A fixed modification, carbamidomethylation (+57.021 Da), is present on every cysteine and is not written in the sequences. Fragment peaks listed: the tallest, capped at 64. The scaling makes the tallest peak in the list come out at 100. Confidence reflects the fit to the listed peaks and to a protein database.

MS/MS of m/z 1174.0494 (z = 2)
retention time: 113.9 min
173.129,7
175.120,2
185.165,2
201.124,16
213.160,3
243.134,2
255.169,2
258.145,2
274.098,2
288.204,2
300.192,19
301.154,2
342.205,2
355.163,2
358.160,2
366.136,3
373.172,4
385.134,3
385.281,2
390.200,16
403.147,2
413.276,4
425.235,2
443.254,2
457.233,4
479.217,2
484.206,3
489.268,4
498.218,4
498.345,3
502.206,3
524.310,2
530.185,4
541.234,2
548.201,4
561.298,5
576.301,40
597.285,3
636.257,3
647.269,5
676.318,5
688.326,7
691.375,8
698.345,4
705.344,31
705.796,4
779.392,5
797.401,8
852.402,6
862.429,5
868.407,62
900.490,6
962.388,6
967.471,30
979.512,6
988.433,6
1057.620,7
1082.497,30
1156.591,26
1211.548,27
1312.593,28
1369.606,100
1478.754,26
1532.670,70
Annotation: y3 +NEK at 390.20, y4 +V at 489.27, y5 +S at 576.30, y6 +E at 705.34, y7 +Y at 868.41, y8 +V at 967.47, y9 +D at 1082.50, y10 +E at 1211.55, y11 +T at 1312.59, y12 +G at 1369.61, y13 +Y at 1532.67, b2 +TV at 201.12, b3 +V at 300.19, b4 +L at 413.28, y2-H2O at 258.15, y3-NH3 at 373.17, b5-H2O at 524.31, b8-H2O at 797.40, a2 at 173.13, a4 at 385.28, internal VL-CO at 185.17, internal VL at 213.16, internal LE at 243.13, internal SVN at 301.15, internal VLE at 342.21, internal LED at 358.16, internal EDGT at 403.15, internal VLED at 457.23, internal VYES at 479.22
Likeliest peptide: TVVLEDGTYGTEDVYESVNEK [confident, 99%]
Modifications: none
Matched intensity: 74%
Backbone bonds with an ion: 14 of 20
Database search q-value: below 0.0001
Precursor neutral mass: 2346.084 Da
Order not fixed by the main ion series: T1-V2, E5-T8, N19-K21

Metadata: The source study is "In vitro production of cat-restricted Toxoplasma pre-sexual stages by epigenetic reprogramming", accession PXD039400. Species in the dataset: Homo sapiens and Toxoplasma gondii RH. Sample details: strain: RH AP2XII-1 mAID / AP2XI-2 mAID; material: infected human foreskin fibroblast cells; genotype: AP2XII-1 and AP2XI-2 conditional double knockdown (auxin-inducible degron); treatment: indole-3-acetic acid (AP2 depletion); time: 48 h; medium: DMEM with 10% fetal bovine serum. The proteins were cleaved with trypsin. MS instrument: Q Exactive HF.